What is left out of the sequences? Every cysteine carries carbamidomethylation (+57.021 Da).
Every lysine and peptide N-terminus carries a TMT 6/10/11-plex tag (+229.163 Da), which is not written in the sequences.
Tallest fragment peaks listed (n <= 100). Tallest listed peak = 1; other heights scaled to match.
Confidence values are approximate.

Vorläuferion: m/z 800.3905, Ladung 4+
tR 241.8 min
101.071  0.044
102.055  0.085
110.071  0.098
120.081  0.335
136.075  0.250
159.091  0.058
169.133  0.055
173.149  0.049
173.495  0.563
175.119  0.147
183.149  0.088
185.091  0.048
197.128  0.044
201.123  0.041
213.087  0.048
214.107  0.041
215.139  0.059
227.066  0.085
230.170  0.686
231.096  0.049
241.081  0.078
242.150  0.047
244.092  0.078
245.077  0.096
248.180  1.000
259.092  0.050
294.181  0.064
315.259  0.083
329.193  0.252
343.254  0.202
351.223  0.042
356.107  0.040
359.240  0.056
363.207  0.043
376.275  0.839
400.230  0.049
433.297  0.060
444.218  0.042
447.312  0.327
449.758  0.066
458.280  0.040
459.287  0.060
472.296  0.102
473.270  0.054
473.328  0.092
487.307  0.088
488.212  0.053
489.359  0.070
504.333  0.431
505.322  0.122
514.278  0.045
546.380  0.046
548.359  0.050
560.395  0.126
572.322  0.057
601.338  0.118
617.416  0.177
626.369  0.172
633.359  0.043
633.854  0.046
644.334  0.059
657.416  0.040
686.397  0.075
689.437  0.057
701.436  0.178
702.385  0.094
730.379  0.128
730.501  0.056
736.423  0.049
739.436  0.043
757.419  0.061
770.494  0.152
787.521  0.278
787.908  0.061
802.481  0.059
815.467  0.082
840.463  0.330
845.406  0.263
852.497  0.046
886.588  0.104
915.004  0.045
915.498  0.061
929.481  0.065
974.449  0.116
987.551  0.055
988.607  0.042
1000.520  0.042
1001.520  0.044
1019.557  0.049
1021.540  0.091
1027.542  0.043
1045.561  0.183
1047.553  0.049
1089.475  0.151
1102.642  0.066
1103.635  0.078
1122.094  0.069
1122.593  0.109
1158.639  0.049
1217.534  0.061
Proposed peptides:
1. LEEEDEDQEDGESGCTFLVGLIQK (confidence 99%)
Modified residues: only the fixed ones
Theoretical neutral mass: 3197.5328 Da
Share of listed intensity explained: 38%
Cleavages seen: 14 of 23
Neutral mass: 3197.533 Da
Order taken from the database: E9-L18
Peak assignments:
y1: 376.275
y2: 504.333
y3: 617.416
y4: 730.501
y5: 787.521
y6: 886.588
b1: 343.254
b2: 472.296
b3: 601.338
b4: 730.379
b5: 845.406
b6: 974.449
b7: 1089.475
b8: 1217.534
y2-NH3: 487.307
y5-NH3: 770.494
a1: 315.259
a4: 702.385
Imm-Q: 101.071
Imm-E: 102.055
Imm-F: 120.081
tag ion: 230.170

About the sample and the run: Sample source (organism): Sus scrofa domesticus. Proteolysis: trypsin. Fragmentation: HCD; instrument: Orbitrap Fusion.